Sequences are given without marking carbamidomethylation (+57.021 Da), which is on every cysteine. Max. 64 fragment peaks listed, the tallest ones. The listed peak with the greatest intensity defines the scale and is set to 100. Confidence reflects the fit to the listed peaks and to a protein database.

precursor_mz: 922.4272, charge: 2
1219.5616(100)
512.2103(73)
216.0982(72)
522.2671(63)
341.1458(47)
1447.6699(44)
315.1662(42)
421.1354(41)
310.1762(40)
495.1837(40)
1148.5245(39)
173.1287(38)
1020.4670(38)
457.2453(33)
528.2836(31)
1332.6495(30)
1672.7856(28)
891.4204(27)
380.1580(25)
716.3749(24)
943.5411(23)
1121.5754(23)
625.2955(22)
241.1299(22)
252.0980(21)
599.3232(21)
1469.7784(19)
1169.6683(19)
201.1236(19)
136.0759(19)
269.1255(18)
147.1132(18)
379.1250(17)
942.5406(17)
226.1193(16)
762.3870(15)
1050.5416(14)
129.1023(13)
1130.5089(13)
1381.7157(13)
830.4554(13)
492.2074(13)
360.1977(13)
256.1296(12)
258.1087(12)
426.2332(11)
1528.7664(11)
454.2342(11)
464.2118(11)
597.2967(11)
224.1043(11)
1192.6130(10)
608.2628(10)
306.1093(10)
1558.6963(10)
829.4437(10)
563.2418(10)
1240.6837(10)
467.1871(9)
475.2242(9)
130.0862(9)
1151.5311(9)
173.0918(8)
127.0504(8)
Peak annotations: none
Candidate: not identified
Observed mass: 1842.840 Da

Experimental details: The sample analysed here came from Verticillium dahliae JR2. The sample: strain: JR2; material: mycelium; medium: simulated xylem medium; time: 2 days; extract: GFP pull-down eluate. Digestion enzyme: trypsin. MS instrument: Q Exactive HF. The software merged each recognised isotope cluster into one peak at charge 1.